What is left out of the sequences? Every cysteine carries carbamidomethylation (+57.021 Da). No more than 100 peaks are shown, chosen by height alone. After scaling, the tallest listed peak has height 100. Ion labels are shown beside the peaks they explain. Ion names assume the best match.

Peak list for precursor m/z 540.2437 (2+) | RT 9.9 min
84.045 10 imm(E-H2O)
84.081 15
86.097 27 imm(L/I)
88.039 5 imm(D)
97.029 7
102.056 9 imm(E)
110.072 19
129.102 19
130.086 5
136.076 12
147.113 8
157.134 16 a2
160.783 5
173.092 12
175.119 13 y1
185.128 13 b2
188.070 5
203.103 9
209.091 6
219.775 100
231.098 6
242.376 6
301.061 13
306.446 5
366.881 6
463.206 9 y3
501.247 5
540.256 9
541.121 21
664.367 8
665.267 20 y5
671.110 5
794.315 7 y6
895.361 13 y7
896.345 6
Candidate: LATESDCQR
Est. probability: 99%
Alternative assignments: nothing close
PTMs: only the fixed ones | Chemical formula: C41H70N14O18S | Precursor error: +1.4 ppm | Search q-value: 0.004 | From protein: Glideosome-associated connector (PF3D7_1361800, A0A5K1K8J3) | Observed mass: 1078.473 Da | Residues the ladder does not order: L1-A2, S5-D6, C7-Q8

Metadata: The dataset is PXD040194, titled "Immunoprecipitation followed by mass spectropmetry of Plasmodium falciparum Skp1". The sample under study is from Plasmodium falciparum 3D7. Digestion enzyme: trypsin. Which instrument and fragmentation? Q Exactive HF and HCD.